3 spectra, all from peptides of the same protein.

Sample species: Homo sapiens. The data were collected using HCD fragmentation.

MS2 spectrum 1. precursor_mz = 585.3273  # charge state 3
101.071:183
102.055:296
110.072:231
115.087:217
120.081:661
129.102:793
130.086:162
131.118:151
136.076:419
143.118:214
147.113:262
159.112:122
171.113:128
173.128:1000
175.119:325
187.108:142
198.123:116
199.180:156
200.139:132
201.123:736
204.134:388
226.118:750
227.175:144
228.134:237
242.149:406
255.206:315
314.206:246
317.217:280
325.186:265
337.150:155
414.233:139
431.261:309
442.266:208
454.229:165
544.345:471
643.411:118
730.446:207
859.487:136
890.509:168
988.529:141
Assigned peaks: 147.113: y1 +K, 204.134: y2 +G, 317.217: y3 +L, 159.112: y3(2+), 431.261: y4 +N, 544.345: y5 +L, 643.411: y6 +V, 730.446: y7 +S, 859.487: y8 +E, 988.529: y9 +E, 201.123: b2 +SL, 314.206: b3 +L, 442.266: b4 +Q, 129.102: y1-18, 130.086: y1-17, 187.108: y2-17, 414.233: y4-17, 173.128: a2, 143.118: int. LG-28, 171.113: int. LG, 198.123: int. QP-28, 199.180: int. LL-28, 200.139: int. QV-28, 226.118: int. QP, 227.175: int. LL, 228.134: int. QV, 242.149: int. LQ, 325.186: int. PQV, 454.229: int. PQVE, 101.071: imm(Q), 102.055: imm(E)
Suggested sequence: SLLQPQVEESVLNLGK
Confidence in the match: 99%
Other possibilities: nothing close

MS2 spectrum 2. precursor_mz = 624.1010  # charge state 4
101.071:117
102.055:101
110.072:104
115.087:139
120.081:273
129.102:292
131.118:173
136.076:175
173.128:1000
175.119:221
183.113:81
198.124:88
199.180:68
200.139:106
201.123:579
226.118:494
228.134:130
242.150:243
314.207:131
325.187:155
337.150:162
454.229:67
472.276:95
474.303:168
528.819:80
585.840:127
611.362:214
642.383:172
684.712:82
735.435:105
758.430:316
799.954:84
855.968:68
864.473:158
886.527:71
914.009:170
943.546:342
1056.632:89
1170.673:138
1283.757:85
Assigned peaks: 175.119: y1 +R, 474.303: y4 +SIV, 611.362: y5 +H, 758.430: y6 +F, 886.527: y7 +K, 943.546: y8 +G, 472.276: y8(2+), 1056.632: y9 +L, 528.819: y9(2+), 1170.673: y10 +N, 585.840: y10(2+), 1283.757: y11 +L, 642.383: y11(2+), 735.435: y13(2+) +SV, 799.954: y14(2+) +E, 864.473: y15(2+) +E, 914.009: y16(2+) +V, 684.712: y18(3+) +PQ, 201.123: b2 +SL, 314.207: b3 +L, 855.968: y15-17(2+), 183.113: b2-18, 173.128: a2, 198.124: int. QP-28, 200.139: int. QV-28, 226.118: int. QP, 228.134: int. QV, 242.150: int. LQ, 325.187: int. PQV, 454.229: int. PQVE, 101.071: imm(Q), 102.055: imm(E), 110.072: imm(H), 120.081: imm(F)
Suggested sequence: SLLQPQVEESVLNLGKFHSIVR
Confidence in the match: 99%
Other possibilities: nothing close

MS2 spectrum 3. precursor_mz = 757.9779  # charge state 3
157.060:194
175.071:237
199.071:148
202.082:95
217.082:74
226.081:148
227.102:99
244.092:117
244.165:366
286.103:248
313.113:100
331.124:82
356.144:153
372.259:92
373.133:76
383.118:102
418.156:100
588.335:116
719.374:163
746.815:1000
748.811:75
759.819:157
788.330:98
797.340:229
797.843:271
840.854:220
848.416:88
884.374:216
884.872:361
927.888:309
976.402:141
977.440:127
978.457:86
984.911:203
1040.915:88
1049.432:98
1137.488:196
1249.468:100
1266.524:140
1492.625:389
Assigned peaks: 244.165: y2 +PK, 372.259: y3 +K, 588.335: y5 +SE, 719.374: y6 +M, 848.416: y7 +E, 1137.488: y9 +C[Carbamidomethyl]E, 1266.524: y10 +E, 1492.625: y12 +PE, 746.815: y12(2+), 797.340: y13(2+) +T, 840.854: y14(2+) +S, 884.374: y15(2+) +S, 927.888: y16(2+) +S, 984.911: y17(2+) +N, 1049.432: y18(2+) +E, 175.071: b2 +SS, 418.156: b4 +EN, 788.330: y13-18(2+), 976.402: y17-17(2+), 1040.915: y18-17(2+), 157.060: b2-18, 286.103: b3-18, 199.071: int. SE-18, 202.082: int. NS, 217.082: int. SE, 226.081: int. EN-18, 227.102: int. PE, 244.092: int. EN, 313.113: int. SEN-18, 331.124: int. SEN, 356.144: int. PEE, 797.843: y13(2+) 13C, 884.872: y15(2+) 13C
Suggested sequence: SSENSSSTPEEC[Carbamidomethyl]EEMSEKPK
Confidence in the match: 99%
Other possibilities: nothing close

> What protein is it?
Nucleolar protein 56 (NOP56, O00567).

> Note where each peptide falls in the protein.
SLLQPQVEESVLNLGK (26-41), SLLQPQVEESVLNLGKFHSIVR (26-47), SSENSSSTPEECEEMSEKPK (461-480).

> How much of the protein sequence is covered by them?
Coverage: 42 of 594 residues, 7%.